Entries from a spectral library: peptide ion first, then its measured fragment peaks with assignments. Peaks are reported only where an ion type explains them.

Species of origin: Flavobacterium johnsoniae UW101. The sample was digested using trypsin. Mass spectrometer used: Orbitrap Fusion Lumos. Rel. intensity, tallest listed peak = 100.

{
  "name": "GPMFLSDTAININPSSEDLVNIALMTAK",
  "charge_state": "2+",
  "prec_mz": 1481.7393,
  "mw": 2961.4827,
  "mz": [1588.813, 634.357, 861.482, 450.237, 516.191, 319.196, 563.319, 1703.853, 518.277, 286.120, 920.415, 405.193, 546.272, 747.442, 376.167, 903.404, 629.275, 228.133, 902.403, 960.553, 433.187, 748.328, 1702.859, 412.253, 401.165, 1033.491, 229.099],
  "int": [100, 92, 89, 59, 57, 56, 49, 45, 41, 41, 40, 36, 36, 33, 33, 32, 31, 29, 28, 28, 27, 25, 24, 22, 21, 21, 20],
  "ann": ["y15", "y6", "y8", "y4", "int. PSSED", "y3", "y5", "y16 isotope", "a5", "b3", "b9", "a4", "b5", "y7", "int. PMF", "b9-H2O isotope", "int. PSSEDL", "int. IN", "b9-H2O", "y9", "b4", "b7", "y16", "int. AINI", "int. PSSE", "b10", "int. PM"]
}
Probability: 99%

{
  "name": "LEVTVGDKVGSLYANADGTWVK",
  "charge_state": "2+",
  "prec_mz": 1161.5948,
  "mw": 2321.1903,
  "mz": [243.133, 425.237, 1381.664, 590.326, 159.091, 443.248, 201.122, 342.201, 961.469, 1124.534, 941.526, 432.259, 215.138, 246.180, 705.353, 1480.727, 890.430, 1780.874, 524.306, 400.217, 776.388, 923.512, 1324.642, 312.153, 173.128, 330.164, 1198.659, 183.112, 1608.816, 1237.605, 1462.719],
  "int": [100, 56, 48, 44, 33, 29, 28, 26, 24, 23, 23, 22, 22, 21, 21, 21, 19, 17, 17, 14, 14, 13, 12, 11, 9, 9, 8, 8, 8, 8, 8],
  "ann": ["b2", "b4-H2O", "y13", "y5", "imm. W", "b4", "int. VT", "b3", "y9", "y10", "b9", "y3", "a2", "y2", "y6", "y14", "y8", "y17", "b5-H2O", "int. VGDK", "y7", "b9-H2O", "y12", "int. EVT-H2O", "int. VT-CO", "int. EVT", "b12", "int. VT-H2O", "y15", "y11", "y14-H2O"]
}
Probability: 99%